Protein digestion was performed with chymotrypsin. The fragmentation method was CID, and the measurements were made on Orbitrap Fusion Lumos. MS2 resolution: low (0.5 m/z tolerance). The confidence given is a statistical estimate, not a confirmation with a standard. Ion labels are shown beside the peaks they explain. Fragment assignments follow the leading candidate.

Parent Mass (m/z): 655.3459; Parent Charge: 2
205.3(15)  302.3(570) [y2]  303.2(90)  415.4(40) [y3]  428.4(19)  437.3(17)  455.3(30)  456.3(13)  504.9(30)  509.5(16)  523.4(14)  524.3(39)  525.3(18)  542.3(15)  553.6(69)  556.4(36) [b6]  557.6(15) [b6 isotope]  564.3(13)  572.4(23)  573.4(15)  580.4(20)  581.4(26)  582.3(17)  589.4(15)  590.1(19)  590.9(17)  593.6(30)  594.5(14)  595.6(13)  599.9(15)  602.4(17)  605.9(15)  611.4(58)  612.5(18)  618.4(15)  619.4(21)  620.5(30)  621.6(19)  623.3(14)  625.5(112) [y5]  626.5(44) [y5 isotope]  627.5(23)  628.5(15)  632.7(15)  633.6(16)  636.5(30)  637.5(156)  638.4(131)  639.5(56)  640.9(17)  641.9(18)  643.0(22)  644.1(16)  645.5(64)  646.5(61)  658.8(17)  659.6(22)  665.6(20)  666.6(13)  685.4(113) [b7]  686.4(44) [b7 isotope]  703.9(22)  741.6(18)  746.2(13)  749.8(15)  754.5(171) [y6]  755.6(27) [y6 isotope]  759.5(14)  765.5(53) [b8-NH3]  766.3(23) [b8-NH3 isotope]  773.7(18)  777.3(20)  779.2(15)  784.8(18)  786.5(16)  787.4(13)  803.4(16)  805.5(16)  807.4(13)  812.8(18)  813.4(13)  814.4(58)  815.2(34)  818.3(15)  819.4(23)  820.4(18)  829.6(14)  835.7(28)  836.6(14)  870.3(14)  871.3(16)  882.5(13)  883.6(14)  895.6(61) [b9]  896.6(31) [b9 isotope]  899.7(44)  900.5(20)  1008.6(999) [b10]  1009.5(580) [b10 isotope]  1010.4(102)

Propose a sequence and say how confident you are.
- DRGVGAEPLLPW [99%]

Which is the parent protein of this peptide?
5'-3' exoribonuclease 2 (XRN2, Q9H0D6), residues 882 to 893.

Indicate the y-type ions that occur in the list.
y2, y3, y5 and y6.

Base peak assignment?
Assignment for m/z 1008.6: b10, i.e. the first 10 residues (DRGVGAEPLL), charge 1+.